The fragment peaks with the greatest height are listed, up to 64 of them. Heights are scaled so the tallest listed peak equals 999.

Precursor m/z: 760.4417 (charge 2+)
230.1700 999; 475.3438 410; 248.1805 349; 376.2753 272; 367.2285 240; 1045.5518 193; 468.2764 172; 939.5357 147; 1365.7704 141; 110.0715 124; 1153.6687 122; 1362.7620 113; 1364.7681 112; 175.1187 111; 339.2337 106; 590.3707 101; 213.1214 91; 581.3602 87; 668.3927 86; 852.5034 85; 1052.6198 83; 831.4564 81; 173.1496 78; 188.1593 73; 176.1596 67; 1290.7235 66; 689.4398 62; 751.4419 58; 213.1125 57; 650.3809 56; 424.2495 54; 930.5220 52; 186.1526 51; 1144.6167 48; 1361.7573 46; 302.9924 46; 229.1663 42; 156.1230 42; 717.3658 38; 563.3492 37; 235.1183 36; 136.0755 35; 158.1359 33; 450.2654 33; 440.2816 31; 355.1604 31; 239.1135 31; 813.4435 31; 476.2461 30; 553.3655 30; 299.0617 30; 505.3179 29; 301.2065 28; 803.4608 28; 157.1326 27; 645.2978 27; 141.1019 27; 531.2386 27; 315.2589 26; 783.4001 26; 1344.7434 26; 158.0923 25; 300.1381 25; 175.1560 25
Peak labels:
m/z 376.2753: y1
m/z 475.3438: y2
m/z 590.3707: y3
m/z 689.4398: y4
m/z 852.5034: y5
m/z 939.5357: y6
m/z 1052.6198: y7
m/z 1153.6687: y8
m/z 367.2285: b1
m/z 468.2764: b2
m/z 581.3602: b3
m/z 668.3927: b4
m/z 831.4564: b5
m/z 930.5220: b6
m/z 1045.5518: b7
m/z 1144.6167: b8
m/z 450.2654: b2-H2O
m/z 563.3492: b3-H2O
m/z 650.3809: b4-H2O
m/z 813.4435: b5-H2O
m/z 339.2337: a1
m/z 440.2816: a2
m/z 553.3655: a3
m/z 803.4608: a5
m/z 751.4419: p-H2O++
m/z 110.0715: immonium H
m/z 136.0755: immonium Y
m/z 230.1700: cleaved tag
Proposed sequence: (tmt)-HTLSYVDVK(tmt) (0.99)
Modifications: a TMT 6/10/11-plex tag on the N-terminus and a TMT 6/10/11-plex tag on K9 | Elemental formula: C64[13C]8H116N14[15N]2O19 | Precursor error: -8.1 ppm | Cleavages seen: 8 of 8 | Residues whose order the peaks leave open: none

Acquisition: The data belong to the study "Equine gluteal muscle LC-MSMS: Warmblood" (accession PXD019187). Species of origin: Equus caballus. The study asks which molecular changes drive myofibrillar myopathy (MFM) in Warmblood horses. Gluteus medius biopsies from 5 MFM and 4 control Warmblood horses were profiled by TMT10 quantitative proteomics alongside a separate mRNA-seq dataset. Sample details: strain: Warmblood; material: gluteus medius muscle; mixed groups: myofibrillar myopathy and control horses in one TMT10 set; extract: RIPA buffer protein extract, tryptic peptides. Digest: trypsin. The instrument was Q Exactive HF.